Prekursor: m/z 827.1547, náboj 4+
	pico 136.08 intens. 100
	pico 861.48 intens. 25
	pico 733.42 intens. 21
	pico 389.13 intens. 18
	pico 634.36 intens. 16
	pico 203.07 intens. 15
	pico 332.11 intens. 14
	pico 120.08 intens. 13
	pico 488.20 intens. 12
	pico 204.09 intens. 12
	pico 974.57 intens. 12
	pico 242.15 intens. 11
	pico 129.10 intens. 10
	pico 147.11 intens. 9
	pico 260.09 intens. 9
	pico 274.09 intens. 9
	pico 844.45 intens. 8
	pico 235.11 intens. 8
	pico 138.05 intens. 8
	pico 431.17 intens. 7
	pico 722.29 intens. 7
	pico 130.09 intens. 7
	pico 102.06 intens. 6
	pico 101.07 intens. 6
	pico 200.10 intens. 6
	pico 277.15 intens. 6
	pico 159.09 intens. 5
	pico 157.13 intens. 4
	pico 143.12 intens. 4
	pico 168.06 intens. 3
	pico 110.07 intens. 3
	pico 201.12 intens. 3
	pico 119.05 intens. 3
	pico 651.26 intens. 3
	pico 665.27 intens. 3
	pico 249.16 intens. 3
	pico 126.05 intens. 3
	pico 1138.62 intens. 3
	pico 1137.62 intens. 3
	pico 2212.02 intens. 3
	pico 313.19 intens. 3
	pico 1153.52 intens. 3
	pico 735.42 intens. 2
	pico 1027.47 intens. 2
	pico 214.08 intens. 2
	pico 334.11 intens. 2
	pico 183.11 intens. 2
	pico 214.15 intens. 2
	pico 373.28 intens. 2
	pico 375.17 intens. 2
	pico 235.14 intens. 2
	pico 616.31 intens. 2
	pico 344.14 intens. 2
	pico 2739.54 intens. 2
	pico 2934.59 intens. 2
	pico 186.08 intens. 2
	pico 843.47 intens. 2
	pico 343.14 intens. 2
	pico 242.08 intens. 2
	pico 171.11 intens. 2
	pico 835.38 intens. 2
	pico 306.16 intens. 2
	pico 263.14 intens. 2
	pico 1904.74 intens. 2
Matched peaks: 136.08 -> imm(Y), 861.48 -> y7, 733.42 -> y6, 389.13 -> b3, 634.36 -> y5, 120.08 -> imm(F), 488.20 -> b4, 974.57 -> y8, 242.15 -> int. LQ, 129.10 -> y1-H2O, 147.11 -> y1, 260.09 -> b2, 844.45 -> y7-NH3, 235.11 -> int. YA, 722.29 -> b6, 130.09 -> y1-NH3, 102.06 -> imm(E), 101.07 -> imm(Q), 277.15 -> int. YL, 143.12 -> int. LG-CO, 110.07 -> imm(H), 201.12 -> int. TV, 651.26 -> b5, 249.16 -> int. YL-CO, 1138.62 -> y9 isotope, 1137.62 -> y9, 313.19 -> int. ALGA, 183.11 -> int. TV-H2O, 214.15 -> int. LQ-CO, 373.28 -> y3, 375.17 -> int. C(cam)TL, 235.14 -> int. VY-CO, 344.14 -> int. DEV, 843.47 -> y7-H2O, 242.08 -> b2-H2O, 171.11 -> int. LG, 835.38 -> b7, 263.14 -> int. VY
Candidate peptides:
#1 (cam)-SDEVYALGAFDGLHTVEGSYYLQVC(cam)TLLK (confidence 0.35)

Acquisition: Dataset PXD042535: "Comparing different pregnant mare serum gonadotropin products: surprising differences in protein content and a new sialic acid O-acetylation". Taxon: Equus caballus. 50 µg of each product digested by modified FASP (3K MWCO filter, DTT reduction, iodoacetamide alkylation) with trypsin or GluC for 16 h, C18 ZipTip desalting; LC-MS/MS on Q Exactive. Sample details: material: pregnant mare serum gonadotropin product; product: company A. The proteins had been digested by trypsin. Which instrument? Q Exactive.